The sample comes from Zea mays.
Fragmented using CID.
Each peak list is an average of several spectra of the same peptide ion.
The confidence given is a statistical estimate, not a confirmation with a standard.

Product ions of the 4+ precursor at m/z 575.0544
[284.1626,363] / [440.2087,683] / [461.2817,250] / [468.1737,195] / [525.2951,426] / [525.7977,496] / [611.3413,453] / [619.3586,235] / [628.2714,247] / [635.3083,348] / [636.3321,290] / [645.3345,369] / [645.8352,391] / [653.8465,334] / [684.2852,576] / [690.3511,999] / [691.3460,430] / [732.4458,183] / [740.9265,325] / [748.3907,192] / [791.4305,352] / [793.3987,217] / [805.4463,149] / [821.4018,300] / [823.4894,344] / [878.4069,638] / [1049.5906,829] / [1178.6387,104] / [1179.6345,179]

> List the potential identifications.
LHPINDMGIQEPELVDLVHK, high, 99%

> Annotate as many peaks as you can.
y2 = 284.1626, int PIND = 440.2087, b4 = 461.2817, y9++ = 525.2951, y9++ isotope = 525.7977, y5 = 611.3413, int PINDMG = 628.2714, y11-NH3++ = 645.3345, y11-NH3++ isotope = 645.8352, y11++ = 653.8465, b6 = 690.3511, b6 isotope = 691.3460, a7 = 793.3987, b7 = 821.4018, y7 = 823.4894, b8 = 878.4069, y9 = 1049.5906, y10 = 1178.6387

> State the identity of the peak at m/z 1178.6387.
mz=1178.6387; ion=y10; description=the last 10 residues (EPELVDLVHK), charge 1+

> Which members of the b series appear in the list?
b4, b6, b7 and b8.

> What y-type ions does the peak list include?
y2, y5, y7, y9, y10 and y11.

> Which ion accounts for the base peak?
The peak at m/z 690.3511 is assigned to b6, which represents the first 6 residues (LHPIND), charge 1+.